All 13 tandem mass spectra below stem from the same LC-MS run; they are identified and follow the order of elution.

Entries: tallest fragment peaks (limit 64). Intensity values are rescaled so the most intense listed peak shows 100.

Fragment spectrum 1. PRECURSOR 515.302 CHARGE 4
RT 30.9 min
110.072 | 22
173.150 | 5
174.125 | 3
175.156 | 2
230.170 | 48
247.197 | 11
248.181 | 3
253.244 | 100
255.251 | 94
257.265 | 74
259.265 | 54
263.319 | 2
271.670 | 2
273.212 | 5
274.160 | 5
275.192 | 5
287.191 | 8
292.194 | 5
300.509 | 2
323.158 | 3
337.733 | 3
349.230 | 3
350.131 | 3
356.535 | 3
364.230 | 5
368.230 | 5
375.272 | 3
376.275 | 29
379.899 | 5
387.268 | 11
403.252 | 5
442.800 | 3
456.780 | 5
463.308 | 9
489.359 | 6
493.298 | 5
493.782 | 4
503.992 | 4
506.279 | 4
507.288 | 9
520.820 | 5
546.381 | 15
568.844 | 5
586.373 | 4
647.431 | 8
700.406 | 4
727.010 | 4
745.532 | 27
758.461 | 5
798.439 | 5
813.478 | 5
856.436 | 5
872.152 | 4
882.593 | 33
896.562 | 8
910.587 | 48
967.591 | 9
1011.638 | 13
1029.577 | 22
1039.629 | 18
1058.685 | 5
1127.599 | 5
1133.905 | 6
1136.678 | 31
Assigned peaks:
* 230.17 = tag ion
* 910.59 = b4
* 882.59 = a4
* 1136.68 = b6
* 376.28 = y1
* 745.53 = a3
* 110.07 = imm H
* 1039.63 = b5
* 546.38 = y3
* 1011.64 = a5
* 387.27 = b3²⁺
* 647.43 = y4
* 489.36 = y2
* 568.84 = b6²⁺
* 758.46 = y5-NH3
* 337.73 = b2²⁺
Peptide matches:
* [TMT6plex]-K[TMT6plex]SVHEPM[Oxidation]QTGLK[TMT6plex] (good, 90%)
Calculated monoisotopic mass: 2057.1912 Da; Measured neutral mass: 2057.179 Da; Stretches of unproven order: K1-S2, M7-Q8

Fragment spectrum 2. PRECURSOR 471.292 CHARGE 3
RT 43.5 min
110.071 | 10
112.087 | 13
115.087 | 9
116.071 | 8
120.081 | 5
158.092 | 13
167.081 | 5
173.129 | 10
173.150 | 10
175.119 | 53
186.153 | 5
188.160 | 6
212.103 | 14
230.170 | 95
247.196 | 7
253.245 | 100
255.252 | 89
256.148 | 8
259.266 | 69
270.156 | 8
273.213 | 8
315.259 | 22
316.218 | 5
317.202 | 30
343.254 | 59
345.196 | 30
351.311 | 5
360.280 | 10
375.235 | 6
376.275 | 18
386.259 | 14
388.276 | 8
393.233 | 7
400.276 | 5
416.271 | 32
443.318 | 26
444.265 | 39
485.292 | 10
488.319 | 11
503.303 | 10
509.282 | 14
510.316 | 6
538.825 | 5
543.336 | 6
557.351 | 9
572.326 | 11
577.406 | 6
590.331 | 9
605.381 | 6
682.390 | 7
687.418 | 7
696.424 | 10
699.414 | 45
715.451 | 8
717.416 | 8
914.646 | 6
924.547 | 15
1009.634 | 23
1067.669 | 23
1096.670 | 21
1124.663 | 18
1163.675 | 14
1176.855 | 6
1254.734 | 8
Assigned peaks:
* 230.17 = tag ion
* 175.12 = y1
* 699.41 = y6
* 444.27 = b2
* 416.27 = a2
* 317.20 = a1
* 345.20 = b1
* 1067.67 = y9
* 1096.67 = a8
* 1124.66 = b8
* 924.55 = b6
* 158.09 = y1-NH3
* 112.09 = imm R-NH3
* 488.32 = y4
* 696.42 = b4-NH3
* 557.35 = b3
* 682.39 = y6-NH3
* 375.24 = y3
* 510.32 = b7-H2O²⁺
Peptide matches:
* [TMT6plex]-DVIRPNLSIR (firm, 99%)
Calculated monoisotopic mass: 1410.8510 Da; Species: Pisum sativum; Measured neutral mass: 1410.854 Da; Stretches of unproven order: P5-N6

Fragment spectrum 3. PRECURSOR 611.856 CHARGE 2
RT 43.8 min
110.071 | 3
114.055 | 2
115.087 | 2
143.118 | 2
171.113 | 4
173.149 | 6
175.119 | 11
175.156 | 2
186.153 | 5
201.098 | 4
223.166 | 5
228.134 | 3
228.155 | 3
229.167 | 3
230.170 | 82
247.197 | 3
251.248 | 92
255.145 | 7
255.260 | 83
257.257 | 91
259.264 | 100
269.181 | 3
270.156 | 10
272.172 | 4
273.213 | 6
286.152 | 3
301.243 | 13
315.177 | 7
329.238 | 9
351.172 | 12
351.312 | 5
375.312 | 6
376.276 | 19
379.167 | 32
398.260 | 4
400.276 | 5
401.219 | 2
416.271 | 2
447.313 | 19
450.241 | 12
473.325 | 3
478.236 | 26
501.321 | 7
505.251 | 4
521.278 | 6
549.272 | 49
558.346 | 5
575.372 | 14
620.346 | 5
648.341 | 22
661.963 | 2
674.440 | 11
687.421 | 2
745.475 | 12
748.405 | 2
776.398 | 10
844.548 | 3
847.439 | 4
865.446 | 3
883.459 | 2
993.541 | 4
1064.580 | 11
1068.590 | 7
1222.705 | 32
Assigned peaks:
* 230.17 = tag ion
* 549.27 = b3
* 379.17 = b1
* 1222.71 = parent
* 478.24 = b2
* 648.34 = b4
* 376.28 = y1
* 447.31 = y2
* 575.37 = y3
* 745.48 = y5
* 450.24 = a2
* 351.17 = a1
* 674.44 = y4
* 776.40 = b5
* 521.28 = a3
* 620.35 = a4
* 558.35 = y3-NH3
* 847.44 = b6
* 844.55 = y6
* 748.41 = a5
Peptide matches:
* [+229.1629]-C[+45.9877]VAVQAK[+229.1629] (good, 90%)
Measured neutral mass: 1221.697 Da

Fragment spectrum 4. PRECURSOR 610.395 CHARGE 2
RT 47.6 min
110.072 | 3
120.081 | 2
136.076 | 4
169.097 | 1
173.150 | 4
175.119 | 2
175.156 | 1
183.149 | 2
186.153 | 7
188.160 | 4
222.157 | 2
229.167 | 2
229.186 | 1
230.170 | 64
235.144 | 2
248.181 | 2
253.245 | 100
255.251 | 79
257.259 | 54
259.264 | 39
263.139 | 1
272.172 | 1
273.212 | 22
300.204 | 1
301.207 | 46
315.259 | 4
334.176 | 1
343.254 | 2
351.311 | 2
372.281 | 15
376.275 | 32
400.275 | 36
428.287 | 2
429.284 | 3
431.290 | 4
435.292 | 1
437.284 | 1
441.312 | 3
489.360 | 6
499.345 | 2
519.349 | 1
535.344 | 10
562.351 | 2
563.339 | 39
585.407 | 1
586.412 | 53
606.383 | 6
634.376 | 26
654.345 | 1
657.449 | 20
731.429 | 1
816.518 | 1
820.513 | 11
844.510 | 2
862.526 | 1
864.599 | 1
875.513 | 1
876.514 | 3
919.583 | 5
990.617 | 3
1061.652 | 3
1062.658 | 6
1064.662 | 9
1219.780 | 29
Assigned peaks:
* 230.17 = tag ion
* 586.41 = y3
* 301.21 = b1
* 563.34 = b3
* 400.28 = b2
* 376.28 = y1
* 1219.78 = parent
* 634.38 = b4
* 273.21 = a1
* 657.45 = y4
* 372.28 = a2
* 820.51 = y5
* 535.34 = a3
* 489.36 = y2
* 606.38 = a4
* 919.58 = y6
* 136.08 = imm Y
* 844.51 = b6
* 235.14 = internal VY-CO
* 334.18 = internal VYA
* 731.43 = b5
* 169.10 = internal AP
* 816.52 = a6
* 263.14 = internal VY
Peptide matches:
* [TMT6plex]-AVYAPLK[TMT6plex] (firm, 99%)
Calculated monoisotopic mass: 1218.7742 Da; Species: Pisum sativum; Measured neutral mass: 1218.775 Da; Stretches of unproven order: none

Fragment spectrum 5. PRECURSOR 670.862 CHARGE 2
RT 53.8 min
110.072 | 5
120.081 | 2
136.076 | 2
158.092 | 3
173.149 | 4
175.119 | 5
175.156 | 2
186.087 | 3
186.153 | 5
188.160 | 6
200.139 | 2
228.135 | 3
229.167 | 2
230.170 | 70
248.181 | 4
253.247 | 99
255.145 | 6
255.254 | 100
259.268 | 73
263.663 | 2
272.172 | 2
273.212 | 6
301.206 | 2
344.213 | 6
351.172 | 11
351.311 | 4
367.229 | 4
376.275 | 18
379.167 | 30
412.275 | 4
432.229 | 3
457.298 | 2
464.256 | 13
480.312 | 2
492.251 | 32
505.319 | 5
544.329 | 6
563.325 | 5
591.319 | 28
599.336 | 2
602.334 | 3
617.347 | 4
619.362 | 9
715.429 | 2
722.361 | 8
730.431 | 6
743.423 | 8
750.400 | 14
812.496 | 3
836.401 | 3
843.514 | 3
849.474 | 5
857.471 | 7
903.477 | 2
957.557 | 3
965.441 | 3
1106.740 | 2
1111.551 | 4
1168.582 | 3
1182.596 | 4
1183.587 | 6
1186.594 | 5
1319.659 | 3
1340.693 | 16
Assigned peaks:
* 230.17 = tag ion
* 492.25 = b2
* 379.17 = b1
* 591.32 = b3
* 376.28 = y1
* 750.40 = y4
* 464.26 = a2
* 351.17 = a1
* 619.36 = y3
* 722.36 = b4
* 563.33 = a3
* 849.47 = y5
* 505.32 = y2
* 836.40 = b5
* 602.33 = y3-NH3
* 965.44 = b6
Peptide matches:
* [+229.1629]-C[+45.9877]LVMNEK[+229.1629] (good, 90%)
Species: Pisum sativum; Measured neutral mass: 1339.709 Da

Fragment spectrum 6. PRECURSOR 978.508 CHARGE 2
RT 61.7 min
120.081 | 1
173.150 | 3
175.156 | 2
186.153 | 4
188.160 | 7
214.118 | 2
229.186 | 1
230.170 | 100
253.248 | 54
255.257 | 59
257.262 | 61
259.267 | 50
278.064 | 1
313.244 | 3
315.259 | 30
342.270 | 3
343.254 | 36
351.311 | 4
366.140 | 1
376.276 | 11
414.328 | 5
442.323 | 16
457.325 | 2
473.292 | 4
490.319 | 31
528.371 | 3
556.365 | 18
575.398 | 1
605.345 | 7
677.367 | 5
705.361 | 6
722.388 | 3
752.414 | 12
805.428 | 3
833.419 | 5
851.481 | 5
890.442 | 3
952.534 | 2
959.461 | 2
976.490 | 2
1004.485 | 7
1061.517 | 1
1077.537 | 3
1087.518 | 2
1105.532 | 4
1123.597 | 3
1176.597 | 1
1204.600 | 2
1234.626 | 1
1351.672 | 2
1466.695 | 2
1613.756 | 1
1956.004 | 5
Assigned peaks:
* 230.17 = tag ion
* 343.25 = b1
* 490.32 = y2
* 315.26 = a1
* 556.37 = b3
* 442.32 = b2
* 752.41 = y4
* 376.28 = y1
* 605.35 = y3
* 1004.49 = b7
* 705.36 = b4
* 414.33 = a2
* 1956.00 = parent
* 677.37 = a4
* 833.42 = b5
* 851.48 = y5
* 473.29 = y2-NH3
* 1105.53 = b8
* 890.44 = b6
* 1123.60 = y8
* 528.37 = a3
* 805.43 = a5
* 1077.54 = a8
* 952.53 = y6
* 1466.70 = b11
* 1204.60 = b9
* 976.49 = a7
* 1087.52 = b8-H2O
* 1351.67 = b10
* 1234.63 = y9-NH3
* 1613.76 = y12
* 120.08 = imm F
Peptide matches:
* [+229.1629]-IVNC[+45.9877]QGNTVFDNK[+229.1629] (good, 90%)
Measured neutral mass: 1955.001 Da

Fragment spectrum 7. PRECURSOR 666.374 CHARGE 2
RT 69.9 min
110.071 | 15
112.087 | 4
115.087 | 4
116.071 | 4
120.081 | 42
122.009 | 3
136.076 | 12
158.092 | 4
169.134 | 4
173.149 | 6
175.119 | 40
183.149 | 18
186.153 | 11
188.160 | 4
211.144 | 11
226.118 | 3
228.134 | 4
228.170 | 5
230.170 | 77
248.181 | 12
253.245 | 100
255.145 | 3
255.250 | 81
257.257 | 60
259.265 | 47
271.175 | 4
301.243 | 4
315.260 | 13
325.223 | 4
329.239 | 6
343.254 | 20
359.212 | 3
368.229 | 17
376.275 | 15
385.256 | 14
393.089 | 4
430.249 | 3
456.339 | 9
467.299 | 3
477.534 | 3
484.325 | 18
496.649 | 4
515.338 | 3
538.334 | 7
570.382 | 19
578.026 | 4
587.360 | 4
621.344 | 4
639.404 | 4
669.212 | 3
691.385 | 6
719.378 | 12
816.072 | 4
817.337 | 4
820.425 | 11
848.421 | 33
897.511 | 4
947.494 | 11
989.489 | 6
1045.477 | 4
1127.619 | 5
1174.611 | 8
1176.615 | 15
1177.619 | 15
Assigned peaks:
* 230.17 = tag ion
* 175.12 = y1
* 848.42 = b5
* 343.25 = b1
* 570.38 = b3
* 484.33 = y4
* 368.23 = y3-NH3
* 385.26 = y3
* 315.26 = a1
* 719.38 = b4
* 820.43 = a5
* 947.49 = b6
* 456.34 = b2
* 989.49 = y8
* 691.39 = a4
* 158.09 = y1-NH3
* 393.09 = internal NC[+45.9877]E
* 271.18 = y2-NH3
* 112.09 = imm R-NH3
* 467.30 = y4-NH3
Peptide matches:
* [+229.1629]-LLNC[+45.9877]EVPLR (good, 90%)
Measured neutral mass: 1330.733 Da

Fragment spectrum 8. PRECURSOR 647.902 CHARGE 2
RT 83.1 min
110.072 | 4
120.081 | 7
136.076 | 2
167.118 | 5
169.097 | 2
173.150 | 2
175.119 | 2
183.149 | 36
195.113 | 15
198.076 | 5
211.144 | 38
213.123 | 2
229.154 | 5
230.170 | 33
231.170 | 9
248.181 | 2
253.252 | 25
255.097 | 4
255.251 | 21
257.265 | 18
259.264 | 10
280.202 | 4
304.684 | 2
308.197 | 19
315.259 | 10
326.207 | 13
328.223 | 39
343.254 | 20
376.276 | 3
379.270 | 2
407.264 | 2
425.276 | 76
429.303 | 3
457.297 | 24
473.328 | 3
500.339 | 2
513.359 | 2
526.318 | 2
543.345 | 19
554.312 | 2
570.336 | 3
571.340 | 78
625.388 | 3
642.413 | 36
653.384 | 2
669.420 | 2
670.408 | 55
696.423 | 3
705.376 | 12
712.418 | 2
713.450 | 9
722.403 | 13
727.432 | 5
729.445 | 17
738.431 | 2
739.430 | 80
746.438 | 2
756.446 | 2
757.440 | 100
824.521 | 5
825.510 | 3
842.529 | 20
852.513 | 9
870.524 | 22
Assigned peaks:
* 757.44 = b5
* 739.43 = b5-H2O
* 571.34 = b3
* 425.28 = y4
* 670.41 = b4
* 328.22 = y3
* 211.14 = internal LP
* 642.41 = a4
* 183.15 = internal LP-CO
* 230.17 = tag ion
* 457.30 = b2
* 870.52 = b6
* 343.25 = b1
* 842.53 = a6
* 543.35 = a3
* 308.20 = internal LPP
* 729.45 = a5
* 195.11 = internal PP
* 315.26 = a1
* 852.51 = b6-H2O
* 231.17 = y2
* 167.12 = internal PP-CO
* 625.39 = y6
* 429.30 = a2
* 407.26 = y4-H2O
* 554.31 = b3-NH3
* 653.38 = b4-NH3
Peptide matches:
* [TMT6plex]-LNNVSLPPLV (firm, 99%)
Calculated monoisotopic mass: 1293.7859 Da; Measured neutral mass: 1293.789 Da; Stretches of unproven order: L9-V10

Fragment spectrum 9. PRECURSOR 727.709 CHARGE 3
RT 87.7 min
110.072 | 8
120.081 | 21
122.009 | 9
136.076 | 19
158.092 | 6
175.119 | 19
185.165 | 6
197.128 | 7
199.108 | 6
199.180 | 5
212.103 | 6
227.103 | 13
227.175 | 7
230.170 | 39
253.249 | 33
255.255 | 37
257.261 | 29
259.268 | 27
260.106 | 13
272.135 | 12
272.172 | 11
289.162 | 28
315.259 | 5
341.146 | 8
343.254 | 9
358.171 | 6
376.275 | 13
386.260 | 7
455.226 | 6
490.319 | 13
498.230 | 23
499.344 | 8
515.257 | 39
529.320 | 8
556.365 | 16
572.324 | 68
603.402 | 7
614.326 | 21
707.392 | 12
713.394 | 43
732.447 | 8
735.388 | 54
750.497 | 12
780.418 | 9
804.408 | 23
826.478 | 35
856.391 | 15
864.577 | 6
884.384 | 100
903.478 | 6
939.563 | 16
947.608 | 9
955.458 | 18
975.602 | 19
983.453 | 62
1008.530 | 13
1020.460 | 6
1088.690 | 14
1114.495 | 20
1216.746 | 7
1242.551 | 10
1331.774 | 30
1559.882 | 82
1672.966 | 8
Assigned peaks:
* 884.38 = b5
* 572.32 = b3
* 983.45 = b6
* 735.39 = b4
* 713.39 = y6
* 230.17 = tag ion
* 515.26 = y4
* 826.48 = y7
* 289.16 = y2
* 498.23 = y4-NH3
* 614.33 = y5
* 1114.50 = b7
* 175.12 = y1
* 136.08 = imm Y
* 955.46 = a6
* 939.56 = y8
* 856.39 = a5
* 260.11 = internal MQ
* 227.10 = internal PE
* 272.14 = y2-NH3
* 707.39 = a4
* 1242.55 = b8
* 343.25 = b1
* 341.15 = internal PEN
* 197.13 = internal VP
* 227.18 = internal LI
* 199.11 = internal PE-CO
* 158.09 = y1-NH3
* 315.26 = a1
* 199.18 = internal LI-CO
Peptide matches:
* [+229.1629]-INDYC[+45.9877]VMQLIVVPENR (good, 90%)
Species: Pisum sativum; Measured neutral mass: 2180.105 Da

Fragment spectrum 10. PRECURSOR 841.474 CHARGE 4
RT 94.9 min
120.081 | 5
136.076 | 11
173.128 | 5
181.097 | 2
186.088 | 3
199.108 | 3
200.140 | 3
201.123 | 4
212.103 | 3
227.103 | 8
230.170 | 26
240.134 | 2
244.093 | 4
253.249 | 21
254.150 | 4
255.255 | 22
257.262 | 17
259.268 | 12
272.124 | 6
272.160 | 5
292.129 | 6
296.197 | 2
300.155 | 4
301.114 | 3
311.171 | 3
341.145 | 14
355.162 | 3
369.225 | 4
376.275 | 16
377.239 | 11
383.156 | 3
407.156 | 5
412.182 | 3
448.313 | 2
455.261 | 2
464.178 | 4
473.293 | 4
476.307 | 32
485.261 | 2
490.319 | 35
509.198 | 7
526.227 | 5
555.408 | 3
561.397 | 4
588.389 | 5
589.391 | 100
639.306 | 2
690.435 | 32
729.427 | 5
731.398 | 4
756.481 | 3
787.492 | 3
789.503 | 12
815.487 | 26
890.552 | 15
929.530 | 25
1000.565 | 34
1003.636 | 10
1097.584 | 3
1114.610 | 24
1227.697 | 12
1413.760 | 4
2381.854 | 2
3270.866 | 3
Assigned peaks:
* 589.39 = b3
* 490.32 = y2
* 1000.57 = b7
* 476.31 = b2
* 690.44 = y4
* 230.17 = tag ion
* 815.49 = b5
* 929.53 = b6
* 1114.61 = b8
* 376.28 = y1
* 890.55 = y6
* 341.15 = internal PEN
* 1227.70 = b9
* 789.50 = y5
* 136.08 = imm Y
* 377.24 = b1
* 1003.64 = y7
* 227.10 = internal PE
* 292.13 = internal YQ
* 272.12 = internal DGV
* 272.16 = internal ISA
* 407.16 = internal YQD
* 173.13 = internal IS-CO
* 526.23 = internal PENAN
* 120.08 = imm F
* 561.40 = a3
* 464.18 = internal YQDG
* 1413.76 = b11
* 201.12 = internal IS
* 473.29 = y2-NH3
* 244.09 = internal EN
* 254.15 = internal ISA-H2O
* 300.16 = internal IEG
* 1097.58 = b8-NH3
* 199.11 = internal PE-CO
* 186.09 = internal NA
* 301.11 = internal QDG
* 787.49 = a5
* 412.18 = internal PENA
* 448.31 = a2
* 639.31 = internal PENANI
Peptide matches:
* [TMT6plex]-FVLPENANIEGISAIYQDGVLTVTVNK[TMT6plex] (firm, 99%)
Calculated monoisotopic mass: 3361.8539 Da; Species: Pisum sativum; Measured neutral mass: 3361.867 Da; Stretches of unproven order: P4-E5, E10-G11, I12-V20, T24-V25

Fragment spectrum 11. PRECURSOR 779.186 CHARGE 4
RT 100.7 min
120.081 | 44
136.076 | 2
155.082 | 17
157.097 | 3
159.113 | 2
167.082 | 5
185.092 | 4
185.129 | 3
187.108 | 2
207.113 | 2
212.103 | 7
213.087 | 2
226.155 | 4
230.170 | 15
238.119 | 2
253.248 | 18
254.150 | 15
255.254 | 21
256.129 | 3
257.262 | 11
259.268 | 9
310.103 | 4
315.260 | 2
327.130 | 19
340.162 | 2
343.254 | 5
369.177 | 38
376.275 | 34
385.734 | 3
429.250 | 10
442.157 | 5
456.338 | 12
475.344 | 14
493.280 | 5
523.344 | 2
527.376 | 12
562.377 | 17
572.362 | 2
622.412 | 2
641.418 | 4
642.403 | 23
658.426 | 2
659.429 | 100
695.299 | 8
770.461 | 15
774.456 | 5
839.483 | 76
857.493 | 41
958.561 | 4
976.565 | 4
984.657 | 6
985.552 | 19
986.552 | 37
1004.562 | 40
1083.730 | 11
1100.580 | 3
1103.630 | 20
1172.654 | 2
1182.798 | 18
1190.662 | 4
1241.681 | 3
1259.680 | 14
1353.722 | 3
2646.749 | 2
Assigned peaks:
* 659.43 = y4
* 839.48 = b6-H2O
* 120.08 = imm F
* 857.49 = b6
* 1004.56 = b7
* 369.18 = internal PGVD
* 986.55 = b7-H2O
* 376.28 = y1
* 642.40 = b4
* 1103.63 = b8
* 985.55 = y7
* 327.13 = internal DPN
* 155.08 = internal PG
* 562.38 = y3
* 254.15 = internal PGV
* 230.17 = tag ion
* 770.46 = b5
* 475.34 = y2
* 1259.68 = b10-H2O
* 527.38 = b3
* 456.34 = b2
* 212.10 = internal PN
* 774.46 = y5
* 343.25 = b1
* 493.28 = y7²⁺
* 442.16 = internal DPND
* 167.08 = internal PS-H2O
* 1190.66 = b9
* 976.57 = a7
* 641.42 = y4-H2O
* 185.09 = internal PS
* 1353.72 = y11
* 185.13 = internal LA
* 157.10 = internal GV
* 1100.58 = y8
* 315.26 = a1
* 213.09 = internal DP
* 187.11 = internal VS
* 159.11 = internal VS-CO
Peptide matches:
* [TMT6plex]-LLADQSFVSSVLASLPGVDPNDPSVK[TMT6plex] (firm, 99%)
Calculated monoisotopic mass: 3112.7062 Da; Species: Pisum sativum; Measured neutral mass: 3112.715 Da; Stretches of unproven order: S10-L15, P16-V18, P20-N21

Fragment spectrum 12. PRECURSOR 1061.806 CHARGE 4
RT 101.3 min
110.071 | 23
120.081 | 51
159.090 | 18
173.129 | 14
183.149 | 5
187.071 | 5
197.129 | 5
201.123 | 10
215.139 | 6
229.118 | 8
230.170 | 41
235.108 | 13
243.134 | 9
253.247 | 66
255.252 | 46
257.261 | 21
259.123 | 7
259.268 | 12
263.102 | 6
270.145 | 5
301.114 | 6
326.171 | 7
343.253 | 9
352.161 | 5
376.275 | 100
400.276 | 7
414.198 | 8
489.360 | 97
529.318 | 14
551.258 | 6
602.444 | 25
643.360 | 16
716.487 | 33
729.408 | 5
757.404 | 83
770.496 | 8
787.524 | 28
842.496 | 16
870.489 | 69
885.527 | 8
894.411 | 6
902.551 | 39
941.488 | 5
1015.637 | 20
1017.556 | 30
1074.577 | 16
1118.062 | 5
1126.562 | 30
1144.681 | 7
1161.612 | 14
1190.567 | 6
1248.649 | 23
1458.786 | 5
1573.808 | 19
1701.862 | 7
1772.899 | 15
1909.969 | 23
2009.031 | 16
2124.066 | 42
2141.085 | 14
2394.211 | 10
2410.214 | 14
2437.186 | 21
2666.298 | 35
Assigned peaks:
* 376.28 = y1
* 489.36 = y2
* 757.40 = b5
* 870.49 = b6
* 120.08 = imm F
* 2124.07 = b18
* 230.17 = tag ion
* 902.55 = y6
* 2666.30 = b22
* 716.49 = y4
* 1126.56 = b19²⁺
* 1017.56 = b7
* 787.52 = y5
* 602.44 = y3
* 1248.65 = b10
* 110.07 = imm H
* 1909.97 = b16
* 1015.64 = y7
* 1573.81 = b13
* 159.09 = imm W
* 2009.03 = b17
* 1074.58 = b8
* 643.36 = b4
* 842.50 = a6
* 1772.90 = b15
* 1161.61 = b9
* 173.13 = internal SL-CO
* 529.32 = b3
* 235.11 = internal FS
* 201.12 = internal SL
* 343.25 = b1
* 243.13 = internal LE
* 885.53 = y6-NH3
* 414.20 = internal IDAN
* 229.12 = internal ID
* 770.50 = y5-NH3
* 1144.68 = y8
* 1701.86 = b14
* 326.17 = internal PID
* 400.28 = b2
* 301.11 = internal GEN
* 263.10 = internal DF
* 215.14 = internal LE-CO
* 1458.79 = b12
* 187.07 = internal GE
* 729.41 = a5
* 352.16 = internal HVD
Peptide matches:
* [TMT6plex]-LGENNLFGSSPIDQAHVDQWIDFSSLEIDANLLK[TMT6plex] (firm, 99%)
Calculated monoisotopic mass: 4243.1843 Da; Species: Pisum sativum; Measured neutral mass: 4243.195 Da; Stretches of unproven order: P11-I12, W20-D22, F23-L26

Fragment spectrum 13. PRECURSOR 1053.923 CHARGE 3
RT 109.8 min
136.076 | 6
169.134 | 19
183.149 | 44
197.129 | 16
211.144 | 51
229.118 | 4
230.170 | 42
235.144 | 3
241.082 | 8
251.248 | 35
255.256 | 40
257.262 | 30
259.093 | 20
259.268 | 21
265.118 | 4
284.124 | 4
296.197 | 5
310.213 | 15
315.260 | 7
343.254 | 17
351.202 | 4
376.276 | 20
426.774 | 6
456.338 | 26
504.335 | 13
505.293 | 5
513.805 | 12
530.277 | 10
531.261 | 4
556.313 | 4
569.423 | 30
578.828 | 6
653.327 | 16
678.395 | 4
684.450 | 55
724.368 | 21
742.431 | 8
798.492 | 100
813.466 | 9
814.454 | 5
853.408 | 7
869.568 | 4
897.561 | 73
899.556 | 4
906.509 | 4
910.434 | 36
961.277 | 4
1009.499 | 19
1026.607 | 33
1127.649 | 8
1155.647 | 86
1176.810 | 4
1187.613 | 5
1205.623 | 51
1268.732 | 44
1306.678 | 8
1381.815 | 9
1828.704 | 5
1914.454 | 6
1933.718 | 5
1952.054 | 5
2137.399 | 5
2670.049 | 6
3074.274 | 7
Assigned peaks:
* 798.49 = b5
* 1155.65 = b8
* 897.56 = b6
* 684.45 = b4
* 211.14 = internal LP
* 1205.62 = y9
* 1268.73 = b9
* 183.15 = internal LP-CO
* 230.17 = tag ion
* 910.43 = y6
* 1026.61 = b7
* 569.42 = b3
* 456.34 = b2
* 724.37 = y4
* 376.28 = y1
* 259.09 = internal EE
* 1009.50 = y7
* 169.13 = internal PV-CO
* 343.25 = b1
* 197.13 = internal PV
* 653.33 = y3
* 310.21 = internal PIV
* 504.34 = y2
* 1381.82 = b10
* 1127.65 = a8
* 241.08 = internal EE-H2O
* 1306.68 = y10
* 853.41 = y5
* 315.26 = a1
* 136.08 = imm Y
* 1187.61 = y9-H2O
* 296.20 = internal PVV
* 229.12 = internal ID
* 869.57 = a6
* 265.12 = internal YT
Peptide matches:
* [+229.1629]-LLIDNVEELLPIVYTPVVGEAC[+45.9877]QK[+229.1629] (good, 90%)
Measured neutral mass: 3158.747 Da

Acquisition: Organism of origin: Lathyrus oleraceus subsp. oleraceus. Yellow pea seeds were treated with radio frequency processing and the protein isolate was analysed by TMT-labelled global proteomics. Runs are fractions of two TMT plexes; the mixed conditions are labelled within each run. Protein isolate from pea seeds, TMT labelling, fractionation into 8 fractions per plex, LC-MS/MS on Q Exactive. Recorded for this sample: material: seed protein isolate. The protein sample was treated with trypsin for digestion. Spectra were acquired on Q Exactive.